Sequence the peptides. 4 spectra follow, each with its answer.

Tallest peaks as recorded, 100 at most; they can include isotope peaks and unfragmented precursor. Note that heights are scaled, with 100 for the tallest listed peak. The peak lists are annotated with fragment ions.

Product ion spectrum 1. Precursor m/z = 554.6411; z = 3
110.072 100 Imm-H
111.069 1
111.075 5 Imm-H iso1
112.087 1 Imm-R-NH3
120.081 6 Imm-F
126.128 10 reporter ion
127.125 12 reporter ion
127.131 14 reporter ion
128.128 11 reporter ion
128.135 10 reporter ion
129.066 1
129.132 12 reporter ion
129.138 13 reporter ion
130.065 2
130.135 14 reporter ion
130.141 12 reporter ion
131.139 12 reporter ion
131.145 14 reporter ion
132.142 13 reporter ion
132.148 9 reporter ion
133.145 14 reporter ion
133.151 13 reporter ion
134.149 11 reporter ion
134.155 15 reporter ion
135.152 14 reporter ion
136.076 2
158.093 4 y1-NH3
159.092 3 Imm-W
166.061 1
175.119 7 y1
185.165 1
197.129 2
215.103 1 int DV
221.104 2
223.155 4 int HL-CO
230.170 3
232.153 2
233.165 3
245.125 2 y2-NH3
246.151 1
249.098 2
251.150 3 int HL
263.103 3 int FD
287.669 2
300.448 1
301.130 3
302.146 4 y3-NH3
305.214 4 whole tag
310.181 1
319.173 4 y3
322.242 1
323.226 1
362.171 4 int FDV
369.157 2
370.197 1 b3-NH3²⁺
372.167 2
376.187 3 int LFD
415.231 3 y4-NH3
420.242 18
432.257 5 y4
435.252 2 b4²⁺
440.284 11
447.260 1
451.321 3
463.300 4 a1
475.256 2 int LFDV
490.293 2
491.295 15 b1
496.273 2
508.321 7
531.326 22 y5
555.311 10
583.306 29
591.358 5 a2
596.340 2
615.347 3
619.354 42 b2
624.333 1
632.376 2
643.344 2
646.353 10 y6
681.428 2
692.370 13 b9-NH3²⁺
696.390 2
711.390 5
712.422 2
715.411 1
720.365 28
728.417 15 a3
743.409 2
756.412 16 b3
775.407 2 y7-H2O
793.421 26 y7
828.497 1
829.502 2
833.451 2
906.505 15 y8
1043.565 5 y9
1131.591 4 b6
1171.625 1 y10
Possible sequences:
  (tmtpro)-WQHLFDVIGSR - 99%
Modifications: a TMTpro tag on the N-terminus; Molecular formula: C71[13C]7H117N19[15N]2O19; Cleavages seen: 9 of 10; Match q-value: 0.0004; Measured neutral mass: 1660.901 Da; Residues the ladder does not order: G9-S10

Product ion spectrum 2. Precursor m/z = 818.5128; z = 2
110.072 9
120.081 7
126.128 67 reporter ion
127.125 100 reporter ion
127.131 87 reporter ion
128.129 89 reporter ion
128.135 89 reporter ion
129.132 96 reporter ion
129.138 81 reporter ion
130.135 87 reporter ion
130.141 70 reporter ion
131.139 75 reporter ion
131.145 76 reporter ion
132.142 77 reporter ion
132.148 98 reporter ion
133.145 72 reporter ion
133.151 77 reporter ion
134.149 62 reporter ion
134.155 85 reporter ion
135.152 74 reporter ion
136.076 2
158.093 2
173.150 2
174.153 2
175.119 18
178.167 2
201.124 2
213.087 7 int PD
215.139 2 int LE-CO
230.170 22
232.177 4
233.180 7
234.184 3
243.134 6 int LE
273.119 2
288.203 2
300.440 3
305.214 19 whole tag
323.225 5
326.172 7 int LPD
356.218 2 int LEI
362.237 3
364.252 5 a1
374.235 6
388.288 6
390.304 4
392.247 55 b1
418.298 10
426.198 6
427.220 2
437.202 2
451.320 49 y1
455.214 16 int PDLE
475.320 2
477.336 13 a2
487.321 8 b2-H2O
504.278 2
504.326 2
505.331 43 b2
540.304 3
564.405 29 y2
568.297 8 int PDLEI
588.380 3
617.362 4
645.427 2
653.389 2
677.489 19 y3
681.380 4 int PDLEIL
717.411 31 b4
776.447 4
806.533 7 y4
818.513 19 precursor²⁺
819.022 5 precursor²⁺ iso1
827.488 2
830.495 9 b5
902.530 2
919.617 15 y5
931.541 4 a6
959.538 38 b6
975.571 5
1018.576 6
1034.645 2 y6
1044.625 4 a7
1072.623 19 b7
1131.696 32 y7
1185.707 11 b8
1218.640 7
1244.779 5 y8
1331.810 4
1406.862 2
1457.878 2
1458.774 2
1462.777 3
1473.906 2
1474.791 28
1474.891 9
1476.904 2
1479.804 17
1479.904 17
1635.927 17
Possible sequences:
  (tmtpro)-SLPDLEILK(tmtpro) - 99%
Modifications: a TMTpro tag on the N-terminus and a TMTpro tag on K9; Molecular formula: C63[13C]14H132N12[15N]4O21; Cleavages seen: 8 of 8; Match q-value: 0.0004; Measured neutral mass: 1635.011 Da; Residues the ladder does not order: none

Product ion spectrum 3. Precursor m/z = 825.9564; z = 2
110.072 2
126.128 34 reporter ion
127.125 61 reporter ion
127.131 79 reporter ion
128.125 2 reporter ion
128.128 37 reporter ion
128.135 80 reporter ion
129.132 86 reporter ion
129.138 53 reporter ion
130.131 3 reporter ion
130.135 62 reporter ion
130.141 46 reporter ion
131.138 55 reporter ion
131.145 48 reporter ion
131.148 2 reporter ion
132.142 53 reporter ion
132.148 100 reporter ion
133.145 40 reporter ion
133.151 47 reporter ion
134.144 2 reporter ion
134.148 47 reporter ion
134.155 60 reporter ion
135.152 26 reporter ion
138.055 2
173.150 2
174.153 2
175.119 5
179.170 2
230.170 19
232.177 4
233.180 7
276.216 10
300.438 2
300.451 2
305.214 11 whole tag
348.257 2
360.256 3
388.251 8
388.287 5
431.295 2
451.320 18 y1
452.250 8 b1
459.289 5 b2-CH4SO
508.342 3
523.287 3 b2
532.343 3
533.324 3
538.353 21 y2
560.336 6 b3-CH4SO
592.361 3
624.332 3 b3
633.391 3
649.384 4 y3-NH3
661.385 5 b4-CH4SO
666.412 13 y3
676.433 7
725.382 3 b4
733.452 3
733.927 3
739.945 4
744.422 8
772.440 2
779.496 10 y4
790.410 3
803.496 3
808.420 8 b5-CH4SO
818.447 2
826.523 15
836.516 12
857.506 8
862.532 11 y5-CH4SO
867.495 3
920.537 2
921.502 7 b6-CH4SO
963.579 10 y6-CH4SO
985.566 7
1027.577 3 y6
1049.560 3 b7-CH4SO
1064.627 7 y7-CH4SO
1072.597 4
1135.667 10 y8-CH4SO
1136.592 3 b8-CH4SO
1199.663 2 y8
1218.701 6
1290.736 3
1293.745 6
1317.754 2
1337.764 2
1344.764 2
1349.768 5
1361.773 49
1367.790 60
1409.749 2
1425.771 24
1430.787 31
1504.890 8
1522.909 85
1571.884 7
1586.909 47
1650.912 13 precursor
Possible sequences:
  (tmtpro)-M(ox)ATTM(ox)IQSK(tmtpro) - 90%
Modifications: a TMTpro tag on the N-terminus, oxidation on M1, oxidation on M5 and a TMTpro tag on K9; Molecular formula: C57[13C]14H125N13[15N]4O22S2; Cleavages seen: 8 of 8; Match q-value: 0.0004; Measured neutral mass: 1649.898 Da; Residues the ladder does not order: none

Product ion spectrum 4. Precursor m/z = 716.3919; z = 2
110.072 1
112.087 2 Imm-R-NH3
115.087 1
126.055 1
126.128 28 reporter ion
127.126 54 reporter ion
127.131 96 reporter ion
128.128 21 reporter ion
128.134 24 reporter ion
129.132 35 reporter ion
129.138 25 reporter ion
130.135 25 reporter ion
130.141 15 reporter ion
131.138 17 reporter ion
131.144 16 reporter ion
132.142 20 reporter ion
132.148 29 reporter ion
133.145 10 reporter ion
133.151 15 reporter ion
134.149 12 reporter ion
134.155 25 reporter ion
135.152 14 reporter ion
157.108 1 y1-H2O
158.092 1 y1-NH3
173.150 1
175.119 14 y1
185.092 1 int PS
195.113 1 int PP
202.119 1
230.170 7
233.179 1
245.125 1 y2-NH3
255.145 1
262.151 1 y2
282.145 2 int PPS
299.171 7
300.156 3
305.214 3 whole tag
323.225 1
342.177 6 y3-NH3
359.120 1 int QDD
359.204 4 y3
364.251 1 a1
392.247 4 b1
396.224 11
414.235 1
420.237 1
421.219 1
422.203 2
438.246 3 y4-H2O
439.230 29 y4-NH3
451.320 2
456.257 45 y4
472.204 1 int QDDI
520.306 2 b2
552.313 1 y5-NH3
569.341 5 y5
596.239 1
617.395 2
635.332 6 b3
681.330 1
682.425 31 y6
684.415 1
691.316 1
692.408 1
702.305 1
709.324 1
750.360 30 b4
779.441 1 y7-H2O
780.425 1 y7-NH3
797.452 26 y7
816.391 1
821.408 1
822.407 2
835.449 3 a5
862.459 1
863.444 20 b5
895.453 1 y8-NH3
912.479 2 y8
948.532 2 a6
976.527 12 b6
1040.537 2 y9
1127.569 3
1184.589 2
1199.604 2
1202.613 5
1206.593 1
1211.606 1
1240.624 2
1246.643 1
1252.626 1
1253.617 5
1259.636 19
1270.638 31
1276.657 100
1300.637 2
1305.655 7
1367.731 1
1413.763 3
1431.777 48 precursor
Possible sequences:
  (tmtpro)-SQDDIIPPSR - 99%
Modifications: a TMTpro tag on the N-terminus; Molecular formula: C55[13C]7H103N15[15N]2O21; Cleavages seen: 9 of 9; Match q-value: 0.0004; Measured neutral mass: 1430.769 Da; Residues the ladder does not order: none

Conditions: Material from Homo sapiens was analysed. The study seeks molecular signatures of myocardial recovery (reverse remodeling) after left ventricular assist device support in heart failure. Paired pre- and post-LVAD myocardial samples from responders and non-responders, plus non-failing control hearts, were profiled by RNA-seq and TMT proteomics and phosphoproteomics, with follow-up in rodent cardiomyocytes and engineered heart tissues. The digesting enzyme was trypsin. Source instrument: Q Exactive HF-X. Fragment peaks have been charge-reduced to 1+ wherever their charge could be determined.